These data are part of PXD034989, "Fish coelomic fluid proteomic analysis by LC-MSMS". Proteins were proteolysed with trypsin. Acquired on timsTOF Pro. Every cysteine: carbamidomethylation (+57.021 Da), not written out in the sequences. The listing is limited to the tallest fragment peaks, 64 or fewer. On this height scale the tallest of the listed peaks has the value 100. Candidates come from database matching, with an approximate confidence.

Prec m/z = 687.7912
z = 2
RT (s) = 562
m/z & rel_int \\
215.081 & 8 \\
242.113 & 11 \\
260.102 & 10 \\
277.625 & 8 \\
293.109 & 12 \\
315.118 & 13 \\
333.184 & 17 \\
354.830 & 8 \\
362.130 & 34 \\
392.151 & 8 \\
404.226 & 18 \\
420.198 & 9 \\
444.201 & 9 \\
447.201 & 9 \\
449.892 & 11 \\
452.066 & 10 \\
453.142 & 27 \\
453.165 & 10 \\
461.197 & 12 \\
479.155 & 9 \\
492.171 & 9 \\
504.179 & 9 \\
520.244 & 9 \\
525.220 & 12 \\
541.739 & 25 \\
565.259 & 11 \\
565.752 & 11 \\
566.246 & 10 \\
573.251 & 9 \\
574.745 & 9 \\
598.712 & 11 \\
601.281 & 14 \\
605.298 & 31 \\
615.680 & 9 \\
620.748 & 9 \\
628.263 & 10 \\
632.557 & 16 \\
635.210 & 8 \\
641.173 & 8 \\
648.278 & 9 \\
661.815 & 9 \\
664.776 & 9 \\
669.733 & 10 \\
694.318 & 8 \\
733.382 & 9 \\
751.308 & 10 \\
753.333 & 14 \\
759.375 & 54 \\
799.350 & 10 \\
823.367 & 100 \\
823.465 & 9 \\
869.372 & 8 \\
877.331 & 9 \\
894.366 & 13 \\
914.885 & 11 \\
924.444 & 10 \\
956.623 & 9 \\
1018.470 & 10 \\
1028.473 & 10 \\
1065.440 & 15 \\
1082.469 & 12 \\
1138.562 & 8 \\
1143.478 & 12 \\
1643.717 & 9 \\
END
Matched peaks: y(3) 333.184 | y(4) 404.226 | y(6) 605.298 | y(8) 823.367 | y(10) 1082.469 | y(10)++ 541.739 | b(2) 293.109 | b(3) 453.142 | y(8)-CH4SO 759.375 | y(10)-CH4SO 1018.470 | y(10)-NH3 1065.440
ID: YECVAM(+15.99)NSAGTR
ID confidence: near certain, 99%
Elemental formula: C54H87N17O21S2 | Intensity explained: 37% | Bond coverage: 6 of 11 | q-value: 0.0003 | Observed mass: 1373.568 Da | Order taken from the database: Y1-E2, A5-M6, N7-S8, G10-R12